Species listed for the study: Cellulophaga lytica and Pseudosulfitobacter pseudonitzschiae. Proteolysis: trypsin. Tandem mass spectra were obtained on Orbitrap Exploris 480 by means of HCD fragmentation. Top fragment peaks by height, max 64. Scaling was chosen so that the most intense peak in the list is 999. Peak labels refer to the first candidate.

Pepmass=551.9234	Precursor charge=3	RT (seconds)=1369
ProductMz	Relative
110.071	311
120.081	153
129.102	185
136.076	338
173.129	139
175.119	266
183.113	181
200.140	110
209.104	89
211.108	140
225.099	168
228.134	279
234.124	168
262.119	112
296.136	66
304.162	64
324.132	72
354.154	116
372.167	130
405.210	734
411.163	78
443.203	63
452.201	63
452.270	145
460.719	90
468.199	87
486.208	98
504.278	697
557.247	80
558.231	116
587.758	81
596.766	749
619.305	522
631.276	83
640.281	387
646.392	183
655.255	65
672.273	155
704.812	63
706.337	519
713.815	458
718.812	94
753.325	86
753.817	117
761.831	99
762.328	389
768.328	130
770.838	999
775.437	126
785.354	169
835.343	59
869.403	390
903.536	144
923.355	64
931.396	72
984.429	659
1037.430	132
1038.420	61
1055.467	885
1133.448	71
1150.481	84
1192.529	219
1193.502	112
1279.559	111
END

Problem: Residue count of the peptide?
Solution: It has 14 residues.

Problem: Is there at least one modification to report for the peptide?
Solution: Negative.

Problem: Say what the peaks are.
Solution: [(175.12, "y1"), (304.16, "y2"), (405.21, "y3"), (504.28, "y4"), (619.31, "y5"), (706.34, "y6"), (869.40, "y7"), (984.43, "y8"), (1055.47, "y9"), (1192.53, "y10"), (596.77, "y10++"), (1279.56, "y11"), (640.28, "y11++"), (713.82, "y12++"), (770.84, "y13++"), (228.13, "b2"), (785.35, "b7"), (1150.48, "b10"), (587.76, "y10-H2O++"), (631.28, "y11-H2O++"), (704.81, "y12-H2O++"), (761.83, "y13-H2O++"), (762.33, "y13-NH3++"), (211.11, "b2-NH3"), (768.33, "b7-NH3"), (931.40, "b8-NH3"), (1133.45, "b10-NH3"), (200.14, "a2"), (209.10, "int(HA)"), (225.10, "int(SH)"), (234.12, "int(NF-CO)"), (262.12, "int(NF)"), (296.14, "int(SHA)"), (324.13, "int(HAD)"), (354.15, "int(FSH-H2O)"), (372.17, "int(FSH)"), (411.16, "int(SHAD)"), (443.20, "int(FSHA)"), (486.21, "int(NFSH)"), (110.07, "imm(H)"), (120.08, "imm(F)"), (136.08, "imm(Y)")]

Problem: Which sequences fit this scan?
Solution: INFSHADYSDVTER, probability 99%

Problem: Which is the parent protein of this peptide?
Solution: Pyruvate kinase (Celly_1256, F0RGQ5, Cellulophaga lytica), residues 36 to 49.

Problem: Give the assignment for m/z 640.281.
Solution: It is y11++ at m/z 640.281: the last 11 residues (SHADYSDVTER), charge 2+.

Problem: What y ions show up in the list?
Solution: y1, y2, y3, y4, y5, y6, y7, y8, y9, y10, y11, y12 and y13.

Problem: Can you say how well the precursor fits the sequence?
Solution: Error in ppm: +3.2 (calculated m/z 551.9216).